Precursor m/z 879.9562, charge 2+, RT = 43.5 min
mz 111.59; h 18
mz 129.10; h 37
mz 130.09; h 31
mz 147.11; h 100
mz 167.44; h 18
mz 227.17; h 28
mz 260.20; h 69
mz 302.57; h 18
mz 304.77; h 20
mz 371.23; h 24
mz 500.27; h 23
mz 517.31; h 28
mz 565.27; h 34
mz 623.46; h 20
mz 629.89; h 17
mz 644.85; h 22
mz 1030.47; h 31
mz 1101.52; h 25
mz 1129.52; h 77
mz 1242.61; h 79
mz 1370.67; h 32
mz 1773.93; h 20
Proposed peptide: LIEDGRGC(+57.02)EVIQEIK
Posterior probability: 0.99
Modified residues: carbamidomethylation on C8
Error: -0.2 ppm
Backbone bonds with an ion: 7 of 14
From protein: RNA-binding protein RO60 (RO60, P10155)
Position in protein: 64-78
Species: Homo sapiens
Residues whose order the peaks leave open: E3-E9
Marked peaks: 129.10 -> y1-H2O+ | 130.09 -> y1-NH3+ | 147.11 -> y1+ | 227.17 -> b2+ | 260.20 -> y2+ | 371.23 -> y3-H2O+ | 500.27 -> y4-NH3+ | 517.31 -> y4+ | 565.27 -> b10++ | 1030.47 -> b9+ | 1129.52 -> b10+ | 1242.61 -> b11+ | 1370.67 -> b12+

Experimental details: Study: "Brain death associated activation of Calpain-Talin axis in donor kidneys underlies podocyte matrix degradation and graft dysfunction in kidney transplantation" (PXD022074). Sample species: Homo sapiens. Conditions of this sample: run type: fraction series; material: kidney cortex biopsy, pooled; fraction: gel slice 12. The peptides come from proteins digested with trypsin. For these measurements the instrument was Q Exactive HF.